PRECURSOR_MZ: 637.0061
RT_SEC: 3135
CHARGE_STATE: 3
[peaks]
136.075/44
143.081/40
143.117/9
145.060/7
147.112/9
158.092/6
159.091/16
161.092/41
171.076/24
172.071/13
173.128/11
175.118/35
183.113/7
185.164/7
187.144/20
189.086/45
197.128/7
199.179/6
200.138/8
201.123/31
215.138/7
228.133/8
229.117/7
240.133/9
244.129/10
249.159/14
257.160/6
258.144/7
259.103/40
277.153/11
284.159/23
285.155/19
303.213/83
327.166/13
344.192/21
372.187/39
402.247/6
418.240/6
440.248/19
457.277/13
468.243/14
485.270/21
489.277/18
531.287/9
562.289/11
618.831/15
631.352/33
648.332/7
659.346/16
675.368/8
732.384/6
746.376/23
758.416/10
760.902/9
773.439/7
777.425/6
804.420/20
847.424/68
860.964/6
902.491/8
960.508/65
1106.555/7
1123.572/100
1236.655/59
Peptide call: STLSGNILYLTDNVDKR
Confidence: 99%
Mods: none
Monoisotopic mass: 1907.9953 Da
Precursor error: +0.6 ppm
Matched intensity: 77%
Bonds covered: 13 of 16
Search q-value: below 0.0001
Source protein: Tr-type G domain-containing protein (PTTT1_LOCUS52612, A0A8J9TNN1)
Residues: 23-39
Peak assignments: 136.075 = imm(Y), 145.060 = int SG, 158.092 = y1-NH3, 161.092 = a2, 171.076 = b2-H2O, 172.071 = int GN, 173.128 = int LS-CO, 175.118 = y1, 183.113 = int LS-H2O, 187.144 = int TL-CO, 189.086 = b2, 197.128 = int TL-H2O, 200.138 = int NI-CO, 201.123 = int LS, 215.138 = int TL, 228.133 = int NI, 240.133 = int LSG-H2O, 244.129 = int DK, 249.159 = int LY-CO, 258.144 = int LSG, 259.103 = int SGN, 277.153 = int LY, 284.159 = b3-H2O, 285.155 = int GNI, 303.213 = y2, 372.187 = int LSGN, 418.240 = y3, 562.289 = y9++, 618.831 = y10++, 631.352 = y5, 675.368 = y11++, 746.376 = y6, 760.902 = y13++, 804.420 = y14++, 847.424 = y7, 860.964 = y15++, 960.508 = y8, 1123.572 = y9, 1236.655 = y10

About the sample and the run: The origin of the sample is Phaeodactylum tricornutum. Recorded for this sample: material: cells. For digestion, trypsin was used. Acquisition was done on Q Exactive Plus.